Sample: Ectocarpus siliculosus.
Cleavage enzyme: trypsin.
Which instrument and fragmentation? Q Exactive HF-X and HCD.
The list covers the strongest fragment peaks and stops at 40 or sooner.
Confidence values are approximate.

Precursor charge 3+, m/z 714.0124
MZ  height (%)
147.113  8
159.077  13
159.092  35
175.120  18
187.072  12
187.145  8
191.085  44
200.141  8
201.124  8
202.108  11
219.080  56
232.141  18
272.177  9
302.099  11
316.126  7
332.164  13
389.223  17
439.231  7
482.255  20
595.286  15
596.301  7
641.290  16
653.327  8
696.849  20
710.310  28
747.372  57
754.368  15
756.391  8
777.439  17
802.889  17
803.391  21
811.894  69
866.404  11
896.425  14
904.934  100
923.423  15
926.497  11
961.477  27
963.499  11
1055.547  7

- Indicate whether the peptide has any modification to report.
  No modifications to list.

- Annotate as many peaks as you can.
  175.120 = y1 | 777.439 = y6 | 389.223 = y6++ | 963.499 = y8 | 482.255 = y8++ | 653.327 = y11++ | 696.849 = y12++ | 747.372 = y13++ | 811.894 = y14++ | 904.934 = y15++ | 961.477 = y16++ | 219.080 = b2 | 332.164 = b3 | 802.889 = y14-H2O++ | 896.425 = y15-NH3++ | 191.085 = a2 | 159.077 = int DA-CO | 187.072 = int DA | 302.099 = int DAD | 159.092 = imm(W) | 803.391 = y14-H2O++ M+1

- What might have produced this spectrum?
  SMIWETSNLDADEGIRFR
Confidence: 0.99